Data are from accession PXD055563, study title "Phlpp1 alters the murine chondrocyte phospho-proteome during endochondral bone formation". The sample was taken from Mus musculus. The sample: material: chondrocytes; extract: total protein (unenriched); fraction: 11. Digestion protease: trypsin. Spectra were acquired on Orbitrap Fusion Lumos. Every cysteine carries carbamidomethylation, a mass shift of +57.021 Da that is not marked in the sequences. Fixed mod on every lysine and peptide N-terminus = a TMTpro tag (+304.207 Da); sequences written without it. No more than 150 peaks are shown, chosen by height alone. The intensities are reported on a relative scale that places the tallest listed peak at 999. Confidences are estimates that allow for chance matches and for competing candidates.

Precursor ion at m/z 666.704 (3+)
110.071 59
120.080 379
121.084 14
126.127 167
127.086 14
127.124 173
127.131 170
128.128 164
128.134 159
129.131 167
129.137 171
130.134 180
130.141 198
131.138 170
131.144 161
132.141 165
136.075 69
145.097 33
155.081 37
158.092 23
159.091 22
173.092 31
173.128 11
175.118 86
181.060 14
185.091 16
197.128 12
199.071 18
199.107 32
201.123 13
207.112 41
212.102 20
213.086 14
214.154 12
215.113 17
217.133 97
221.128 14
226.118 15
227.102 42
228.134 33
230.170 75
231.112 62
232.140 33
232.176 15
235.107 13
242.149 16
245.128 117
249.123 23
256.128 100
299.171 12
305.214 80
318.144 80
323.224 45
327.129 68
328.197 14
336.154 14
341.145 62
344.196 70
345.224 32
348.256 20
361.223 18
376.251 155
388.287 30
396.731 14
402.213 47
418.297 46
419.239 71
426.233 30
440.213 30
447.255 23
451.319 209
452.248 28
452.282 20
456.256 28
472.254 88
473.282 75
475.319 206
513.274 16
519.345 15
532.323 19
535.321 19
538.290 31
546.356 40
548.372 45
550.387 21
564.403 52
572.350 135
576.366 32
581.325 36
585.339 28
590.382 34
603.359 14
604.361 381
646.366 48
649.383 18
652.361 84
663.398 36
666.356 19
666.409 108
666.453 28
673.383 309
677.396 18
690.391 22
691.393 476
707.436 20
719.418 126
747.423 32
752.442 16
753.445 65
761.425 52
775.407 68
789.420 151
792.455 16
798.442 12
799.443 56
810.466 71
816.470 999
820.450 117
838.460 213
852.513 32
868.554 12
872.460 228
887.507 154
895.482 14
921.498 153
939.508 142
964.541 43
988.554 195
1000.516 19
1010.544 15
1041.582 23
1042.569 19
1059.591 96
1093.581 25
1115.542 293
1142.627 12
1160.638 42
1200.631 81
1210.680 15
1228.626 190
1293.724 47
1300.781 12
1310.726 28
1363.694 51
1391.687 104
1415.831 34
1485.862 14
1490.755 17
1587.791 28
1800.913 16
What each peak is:
175.12 → y1 +R
232.14 → y2 +G
345.22 → y3 +I
473.28 → y4 +Q
572.35 → y5 +V
719.42 → y6 +F
816.47 → y7 +P
887.51 → y8 +A
988.55 → y9 +T
1059.59 → y10 +A
1160.64 → y11 +T
376.25 → b1 +A
475.32 → b2 +V
604.36 → b3 +E
691.39 → b4 +S
838.46 → b5 +F
939.51 → b6 +T
1010.54 → b7 +A
158.09 → y1-NH3
215.11 → y2-NH3
328.20 → y3-NH3
456.26 → y4-NH3
799.44 → y7-NH3
1041.58 → y10-H2O
1042.57 → y10-NH3
1142.63 → y11-H2O
673.38 → b4-H2O
820.45 → b5-H2O
921.50 → b6-H2O
1093.58 → b8-H2O
348.26 → a1
576.37 → a3
663.40 → a4
810.47 → a5
145.10 → internal TA-CO
155.08 → internal TA-H2O
173.09 → internal TA
207.11 → internal SF-CO
214.15 → internal QI-CO
217.13 → internal PF-CO
221.13 → internal FT-CO
228.13 → internal VQ
231.11 → internal FT-H2O
235.11 → internal SF
242.15 → internal QI
245.13 → internal PF
249.12 → internal FT
299.17 → internal QIG
318.14 → internal SFT-H2O
336.15 → internal SFT
344.20 → internal PFV
472.25 → internal PFVQ
585.34 → internal PFVQI
120.08 → imm(F)
305.21 → tag ion
126.13 → reporter ion
127.12 → reporter ion
127.13 → reporter ion
128.13 → reporter ion
128.13 → reporter ion
129.13 → reporter ion
129.14 → reporter ion
130.13 → reporter ion
130.14 → reporter ion
131.14 → reporter ion
131.14 → reporter ion
132.14 → reporter ion
121.08 → imm(F) isotope
Top candidate: AVESFTATAPFVQIGR
Probability correct: 99%
PTMs: only the fixed ones
Calculated monoisotopic mass: 1997.0907 Da
Share of listed intensity explained: 68%
Bonds covered: 15 of 15
From protein: Transmembrane protein 43 (Tmem43, Q9DBS1)
Protein positions: 174-189
Protein's organism: Mus musculus
Observed mass: 1997.090 Da
Termini: one end was not made by the enzyme